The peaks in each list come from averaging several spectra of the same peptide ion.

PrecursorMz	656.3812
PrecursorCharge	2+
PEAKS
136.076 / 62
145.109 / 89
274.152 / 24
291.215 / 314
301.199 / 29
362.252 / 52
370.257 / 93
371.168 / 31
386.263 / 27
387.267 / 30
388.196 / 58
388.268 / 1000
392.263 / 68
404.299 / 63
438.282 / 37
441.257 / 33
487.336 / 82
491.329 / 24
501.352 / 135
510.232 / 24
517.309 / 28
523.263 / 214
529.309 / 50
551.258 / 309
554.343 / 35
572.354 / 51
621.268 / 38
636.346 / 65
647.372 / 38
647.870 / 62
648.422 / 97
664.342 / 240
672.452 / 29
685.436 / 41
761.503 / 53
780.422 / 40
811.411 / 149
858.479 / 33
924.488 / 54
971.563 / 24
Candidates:
1. [iTRAQ4plex]-ENYLFLPK[iTRAQ4plex]: 99%
Modifications: an iTRAQ 4-plex tag on the N-terminus and an iTRAQ 4-plex tag on K8
Monoisotopic mass: 1310.7478 Da
Intensity explained: 79%
Bond coverage: 7 of 7
Order not shown by the fragments: none
Peaks accounted for: imm(Y) (136.08) | cleaved tag (145.11) | b1 (274.15) | y1 (291.22) | y2-18 (370.26) | b2-17 (371.17) | b2 (388.20) | y2 (388.27) | y3 (501.35) | a3 (523.26) | b3 (551.26) | a4 (636.35) | parent-18^2 (647.37) | parent-17^2 (647.87) | y4 (648.42) | b4 (664.34) | y5 (761.50) | b5 (811.41) | b6 (924.49)

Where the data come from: Source organism: Plasmodium falciparum. Fragmentation technique: HCD.